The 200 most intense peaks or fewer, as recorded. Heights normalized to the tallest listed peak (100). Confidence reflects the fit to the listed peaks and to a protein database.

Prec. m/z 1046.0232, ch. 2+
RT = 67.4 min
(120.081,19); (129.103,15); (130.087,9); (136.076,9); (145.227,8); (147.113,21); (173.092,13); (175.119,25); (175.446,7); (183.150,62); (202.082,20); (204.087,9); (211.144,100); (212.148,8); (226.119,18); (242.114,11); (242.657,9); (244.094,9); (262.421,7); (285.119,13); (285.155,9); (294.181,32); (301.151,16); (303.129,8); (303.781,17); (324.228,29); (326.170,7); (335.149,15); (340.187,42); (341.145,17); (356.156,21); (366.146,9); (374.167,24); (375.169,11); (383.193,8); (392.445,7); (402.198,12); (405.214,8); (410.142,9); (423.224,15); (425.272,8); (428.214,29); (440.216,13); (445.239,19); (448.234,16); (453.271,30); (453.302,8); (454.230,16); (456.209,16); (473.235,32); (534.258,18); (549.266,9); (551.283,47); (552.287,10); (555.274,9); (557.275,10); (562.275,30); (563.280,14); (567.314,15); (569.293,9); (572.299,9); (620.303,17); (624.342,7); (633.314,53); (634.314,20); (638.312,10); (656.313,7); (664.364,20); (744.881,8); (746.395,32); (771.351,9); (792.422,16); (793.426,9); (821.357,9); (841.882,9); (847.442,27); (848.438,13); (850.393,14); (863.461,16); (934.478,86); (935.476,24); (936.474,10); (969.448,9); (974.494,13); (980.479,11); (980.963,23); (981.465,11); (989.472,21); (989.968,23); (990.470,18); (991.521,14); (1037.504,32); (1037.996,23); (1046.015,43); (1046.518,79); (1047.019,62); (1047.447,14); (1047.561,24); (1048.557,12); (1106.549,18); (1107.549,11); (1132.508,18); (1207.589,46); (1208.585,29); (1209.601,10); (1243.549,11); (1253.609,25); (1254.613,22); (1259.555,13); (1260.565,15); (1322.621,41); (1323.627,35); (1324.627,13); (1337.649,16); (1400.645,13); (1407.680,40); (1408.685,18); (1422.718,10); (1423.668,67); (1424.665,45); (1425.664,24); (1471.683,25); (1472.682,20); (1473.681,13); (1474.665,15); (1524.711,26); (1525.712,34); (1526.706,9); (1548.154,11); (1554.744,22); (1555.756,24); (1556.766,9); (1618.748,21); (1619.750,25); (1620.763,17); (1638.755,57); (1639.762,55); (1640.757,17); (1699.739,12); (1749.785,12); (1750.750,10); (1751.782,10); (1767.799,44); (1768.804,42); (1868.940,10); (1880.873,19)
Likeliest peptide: LPIENTTDC[Carbamidomethyl]LSTLANLC[Carbamidomethyl]R
Probability correct: 0.90
Alternative assignments: none
Modifications: carbamidomethylation on C9 and carbamidomethylation on C17; Formula: C86H147N25O31S2; Error: +8.7 ppm; Intensity explained: 54%; Backbone bonds with an ion: 16 of 17; From protein: Protein FAM49B-like (LOC116296881, A0A6P8I001); Location: 215-232; Specificity: one end was not made by the enzyme; Stretches of unproven order: C9-L10
Annotated peaks: 175.119: y1; 183.150: a2; 211.144: b2; 212.148: b2+i; 244.094: int. EN; 324.228: b3; 335.149: y2; 340.187: int. PIE; 448.234: y3; 453.271: b4; 454.230: int. PIEN; 555.274: int. PIENT; 562.275: y4; 563.280: y4+i; 567.314: b5; 633.314: y5; 634.314: y5+i; 746.395: y6; 847.442: y7; 848.438: y7+i; 934.478: y8; 935.476: y8+i; 936.474: y8+2i; 980.963: y17-NH3(2+); 981.465: y17-NH3(2+)+i; 989.472: y17(2+); 989.968: y17(2+)+i; 990.470: y17(2+)+2i; 1037.504: parent-NH3(2+); 1037.996: parent-NH3(2+)+i; 1046.015: parent(2+); 1046.518: parent(2+)+i; 1047.019: parent(2+)+2i; 1207.589: y10; 1208.585: y10+i; 1322.621: y11; 1323.627: y11+i; 1324.627: y11+2i; 1423.668: y12; 1424.665: y12+i; 1425.664: y12+2i; 1524.711: y13; 1525.712: y13+i; 1526.706: y13+2i; 1638.755: y14; 1639.762: y14+i; 1640.757: y14+2i; 1749.785: y15-H2O; 1767.799: y15; 1768.804: y15+i; 1880.873: y16

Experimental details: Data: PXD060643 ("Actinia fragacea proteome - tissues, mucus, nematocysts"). Species sampled: Actinia fragacea. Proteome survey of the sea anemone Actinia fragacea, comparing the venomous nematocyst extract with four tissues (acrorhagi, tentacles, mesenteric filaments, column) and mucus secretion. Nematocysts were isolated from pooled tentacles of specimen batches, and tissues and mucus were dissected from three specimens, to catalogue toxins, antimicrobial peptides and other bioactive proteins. Conditions of this sample: extract: SDT buffer protein extract, trypsin digest. The protein sample was treated with trypsin for digestion. Acquisition details: instrument Q Exactive HF, fragmentation HCD.